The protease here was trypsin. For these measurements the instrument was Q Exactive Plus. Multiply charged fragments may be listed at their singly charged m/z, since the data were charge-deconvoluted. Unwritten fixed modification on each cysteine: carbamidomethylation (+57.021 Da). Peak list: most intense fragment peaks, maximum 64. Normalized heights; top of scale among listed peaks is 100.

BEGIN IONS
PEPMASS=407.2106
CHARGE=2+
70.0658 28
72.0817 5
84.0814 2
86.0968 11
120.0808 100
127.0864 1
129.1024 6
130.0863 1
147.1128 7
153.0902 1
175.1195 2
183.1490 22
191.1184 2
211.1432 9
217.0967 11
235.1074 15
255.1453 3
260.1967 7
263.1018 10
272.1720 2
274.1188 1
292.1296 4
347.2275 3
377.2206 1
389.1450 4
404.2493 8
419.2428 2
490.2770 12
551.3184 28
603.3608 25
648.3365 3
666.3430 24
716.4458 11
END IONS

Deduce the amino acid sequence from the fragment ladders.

Neutral precursor mass: 812.407 Da, from m/z 407.2106 at charge 2+.

In the y series, reading runs from the C-terminus and begins at water plus a proton (19.018):
y1 147.1128: +128.0950 = K
y2 260.1967: +113.0839 = L/I
y3 347.2275: +87.0308 = S
y4 404.2493: +57.0218 = G
y5 551.3184: +147.0691 = F
y6 666.3430: +115.0246 = D
From the end of the y ladder to the whole peptide (MH+): 147.07 = F

FDFGSLK, calculated mass 812.407 Da, is the peptide that was matched. The masses do not tell L from I, so that choice is not read from the ladders.

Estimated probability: 99%
Fragment matches:
| m/z | ion |
|---|---|
| 147.1128 | y1 |
| 260.1967 | y2 |
| 347.2275 | y3 |
| 404.2493 | y4 |
| 551.3184 | y5 |
| 666.3430 | y6 |
| 263.1018 | b2 |
| 129.1024 | y1-H2O |
| 130.0863 | y1-NH3 |
| 648.3365 | y6-H2O |
| 235.1074 | a2 |
| 274.1188 | int(FGS-H2O) |
| 292.1296 | int(FGS) |
| 84.0814 | imm(K-NH3) |
| 86.0968 | imm(L/I) |
| 120.0808 | imm(F) |